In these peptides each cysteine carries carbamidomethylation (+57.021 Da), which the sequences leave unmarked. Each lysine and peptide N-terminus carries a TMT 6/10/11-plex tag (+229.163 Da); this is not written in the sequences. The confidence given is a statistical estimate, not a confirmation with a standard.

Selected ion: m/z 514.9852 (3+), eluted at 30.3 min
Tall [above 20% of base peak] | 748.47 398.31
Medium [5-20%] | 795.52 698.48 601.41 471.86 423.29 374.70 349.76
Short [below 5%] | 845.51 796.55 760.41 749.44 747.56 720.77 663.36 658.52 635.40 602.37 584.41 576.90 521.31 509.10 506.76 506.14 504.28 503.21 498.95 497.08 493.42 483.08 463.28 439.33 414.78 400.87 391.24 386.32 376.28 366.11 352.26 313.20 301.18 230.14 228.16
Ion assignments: y1 +K 376.28, y3 +PQ 601.41, y4 +M[+15.9949] 748.47, y4++ 374.70, b1 +A 301.18, b2 +K 658.52, b3 +H 795.52, b3++ 398.31, b4++ +M[+15.9949] 471.86, y3 13C 602.37, y4 13C 749.44, b3 13C 796.55
Match: AKHM[+15.9949]PQK
Posterior probability: 99%
Modified residues: oxidation on M4; Calculated mass: 1541.9321 Da; Precursor error: +1.1 ppm; Explained intensity: 67%; Cleavages seen: 5 of 6; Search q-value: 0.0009; Protein's organism: Homo sapiens; Observed mass: 1541.934 Da

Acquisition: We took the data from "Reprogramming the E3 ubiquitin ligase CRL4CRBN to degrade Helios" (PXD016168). Taxon: Homo sapiens. Experimental condition: run type: fraction series; strain: Jurkat; material: cells; health: T-cell acute lymphoblastic leukemia cell line; time: 4 hours; tmt channels: vehicle (DMSO) x3, ALV1 1 µM, ALV2 1 µM; fraction: 7. Proteins were subjected to digestion with trypsin. Mass spectrometer: Orbitrap Fusion Lumos. Fragmentation method: CID. Fragments were measured at unit resolution, so match them within 0.5 m/z.